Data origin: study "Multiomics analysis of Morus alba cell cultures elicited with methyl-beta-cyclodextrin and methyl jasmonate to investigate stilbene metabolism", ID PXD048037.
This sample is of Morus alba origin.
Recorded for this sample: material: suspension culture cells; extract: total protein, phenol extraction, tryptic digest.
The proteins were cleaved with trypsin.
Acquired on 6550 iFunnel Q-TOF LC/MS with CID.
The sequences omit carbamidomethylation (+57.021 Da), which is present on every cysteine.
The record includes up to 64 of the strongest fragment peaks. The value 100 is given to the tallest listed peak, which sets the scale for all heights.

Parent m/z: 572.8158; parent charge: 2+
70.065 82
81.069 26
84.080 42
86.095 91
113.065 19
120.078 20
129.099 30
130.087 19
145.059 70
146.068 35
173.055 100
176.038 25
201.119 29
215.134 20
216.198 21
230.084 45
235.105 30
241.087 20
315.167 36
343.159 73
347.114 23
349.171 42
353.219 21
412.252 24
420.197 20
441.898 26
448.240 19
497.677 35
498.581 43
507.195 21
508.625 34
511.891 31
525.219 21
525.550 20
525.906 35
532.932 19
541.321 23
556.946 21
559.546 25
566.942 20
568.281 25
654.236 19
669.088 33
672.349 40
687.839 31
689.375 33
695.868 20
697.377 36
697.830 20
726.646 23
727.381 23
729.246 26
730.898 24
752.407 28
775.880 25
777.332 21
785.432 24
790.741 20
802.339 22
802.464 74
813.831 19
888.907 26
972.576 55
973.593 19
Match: (+43.01)-EGLLQLVSDK
Conf.: good, 90%
Other candidates: none in contention
Modifications: carbamylation on the N-terminus
Formula: C49H85N13O18
Calculated monoisotopic mass: 1143.6136 Da
Error: +3.0 ppm
Intensity explained: 38%
Observed mass: 1143.617 Da
Order not shown by the fragments: G2-L3, Q5-L6, S8-K10
Fragment ions: 173.055 b1, 86.095 imm. L/I, 802.464 y7, 343.159 b3, 145.059 a1, 972.576 y9, 349.171 y3, 84.080 imm. K-17, 672.349 y6-17, 315.167 a3, 697.377 b6, 689.375 y6, 412.252 GLLQ internal, 785.432 y7-17, 130.087 y1-17, 448.240 y4